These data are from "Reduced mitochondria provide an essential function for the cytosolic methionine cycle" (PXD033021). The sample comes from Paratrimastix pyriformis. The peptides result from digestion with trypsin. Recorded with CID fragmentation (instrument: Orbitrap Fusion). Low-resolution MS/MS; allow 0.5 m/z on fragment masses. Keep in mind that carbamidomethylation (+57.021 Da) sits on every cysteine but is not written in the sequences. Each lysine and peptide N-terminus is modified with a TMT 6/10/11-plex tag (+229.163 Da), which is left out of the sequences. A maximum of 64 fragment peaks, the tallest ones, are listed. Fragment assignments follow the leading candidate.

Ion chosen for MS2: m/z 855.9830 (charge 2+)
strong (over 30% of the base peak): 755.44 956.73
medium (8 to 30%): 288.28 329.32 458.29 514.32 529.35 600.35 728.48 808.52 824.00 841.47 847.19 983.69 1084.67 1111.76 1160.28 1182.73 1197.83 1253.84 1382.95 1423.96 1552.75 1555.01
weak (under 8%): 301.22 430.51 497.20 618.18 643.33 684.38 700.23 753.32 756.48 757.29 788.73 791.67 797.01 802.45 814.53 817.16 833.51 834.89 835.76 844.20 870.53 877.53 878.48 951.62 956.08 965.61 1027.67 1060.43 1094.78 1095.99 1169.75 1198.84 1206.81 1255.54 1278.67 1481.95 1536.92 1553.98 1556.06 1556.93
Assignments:
288.28: y2
301.22: a1
329.32: b1
430.51: a2
458.29: b2
514.32: y4
529.35: b3
600.35: b4
684.38: y6
728.48: b5
755.44: y7
756.48: y7 iso1
841.47: b6
847.19: parent-H2O²⁺
870.53: y8
956.73: b7
965.61: y9-H2O
983.69: y9
1027.67: b8
1084.67: b9
1094.78: y10-NH3
1111.76: y10
1169.75: a10
1182.73: y11
1197.83: b10
1198.84: b10 iso1
1253.84: y12
1382.95: y13
1423.96: b12
1536.92: b13
Candidate: VEAAQLDAGLPELR [confident]
Mods: only the fixed ones | Explained intensity: 74% | From protein: Phosphoglycerate dehydrogenase (PAPYR_6384, A0ABQ8UHT1) | Residues: 78-91 | Observed mass: 1709.951 Da | Residues whose order the peaks leave open: P11-E12